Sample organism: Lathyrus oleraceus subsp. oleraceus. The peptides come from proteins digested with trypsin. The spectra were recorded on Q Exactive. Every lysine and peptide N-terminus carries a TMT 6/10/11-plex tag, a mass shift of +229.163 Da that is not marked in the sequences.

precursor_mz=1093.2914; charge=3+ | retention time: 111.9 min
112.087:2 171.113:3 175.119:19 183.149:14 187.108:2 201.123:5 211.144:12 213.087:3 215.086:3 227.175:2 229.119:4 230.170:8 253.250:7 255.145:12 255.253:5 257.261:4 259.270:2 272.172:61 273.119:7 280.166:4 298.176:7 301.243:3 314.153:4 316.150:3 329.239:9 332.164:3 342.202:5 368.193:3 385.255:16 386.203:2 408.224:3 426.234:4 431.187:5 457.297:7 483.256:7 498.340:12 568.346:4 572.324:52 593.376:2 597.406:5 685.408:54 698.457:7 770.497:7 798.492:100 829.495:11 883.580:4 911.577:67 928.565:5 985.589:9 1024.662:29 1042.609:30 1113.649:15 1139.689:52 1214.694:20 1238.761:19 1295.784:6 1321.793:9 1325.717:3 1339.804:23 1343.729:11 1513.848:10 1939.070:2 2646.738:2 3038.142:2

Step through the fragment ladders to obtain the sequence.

The precursor ion at m/z 1093.2914 carries charge 3+, so its neutral mass is 3276.852 Da.

Reading the y ions from the C-terminus, with water plus a proton (19.018) as the start:
y1 175.119: +156.101 = R
y2 272.172: +97.053 = P
y3 385.255: +113.083 = L/I
y4 498.340: +113.085 = L/I
y5 597.406: +99.066 = V
y6 698.457: +101.051 = T
y7 829.495: +131.038 = M
y8 928.565: +99.070 = V
y9 985.589: +57.024 = G
y10 1042.609: +57.020 = G
y11 1113.649: +71.040 = A
y12 1214.694: +101.045 = T
y13 1343.729: +129.035 = E
y15 1513.848: +170.119 = a gap consistent with A + V, or G + L/I
y 1939.070: +425.222 = an unassigned stretch
MH+ minus the last y ion: 1338.79 = an unassigned stretch

b-ion ladder, read starting at the N-terminus, from a single proton (1.007):
b1 329.239: +328.232 = V with the terminal +229.16
b2 457.297: +128.058 = Q
b3 572.324: +115.027 = D
b4 685.408: +113.084 = L/I
b5 798.492: +113.084 = L/I
b6 911.577: +113.085 = L/I
b7 1024.662: +113.085 = L/I
b8 1139.689: +115.027 = D
b9 1238.761: +99.072 = V
b10 1339.804: +101.043 = T

Sequence with mass gaps: VQDLLLLDVT[425.222 Da][170.119 Da]ETAGGVMTVLLPR. I and L are not distinguished.

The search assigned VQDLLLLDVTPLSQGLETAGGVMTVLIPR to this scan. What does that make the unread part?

425.222: PLSQ, 425.227 by calculation
170.119: GL, 170.106 by calculation
Whole peptide: calculated 3276.857 Da, measured 3276.852.

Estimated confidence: 99%
Fragment ions: 798.492 b5 | 911.577 b6 | 272.172 y2 | 685.408 b4 | 1139.689 b8 | 572.324 b3 | 1042.609 y10 | 1024.662 b7 | 1339.804 b10 | 1214.694 y12 | 175.119 y1 | 1238.761 b9 | 385.255 y3 | 1113.649 y11 | 183.149 int. PL-CO | 255.145 y2-NH3 | 498.340 y4 | 211.144 int. PL | 829.495 y7 | 1343.729 y13 | 1513.848 y15 | 329.239 b1 | 985.589 y9 | 1321.793 b10-H2O | 230.170 tag ion | 457.297 b2 | 483.256 int. PLSQG | 770.497 a5 | 273.119 int. SQG | 698.457 y6 | 298.176 int. VTP | 342.202 int. DLL | 597.406 y5 | 928.565 y8 | 201.123 int. VT | 426.234 int. PLSQ | 280.166 int. VTP-H2O | 883.580 a6 | 314.153 int. VMT-H2O | 229.119 int. DL | 301.243 a1 | 171.113 int. GL | 316.150 int. DVT | 332.164 int. VMT | 1325.717 y13-H2O | 1939.070 y19 | 227.175 int. LL | 112.087 immonium R-NH3 | 386.203 int. LSQG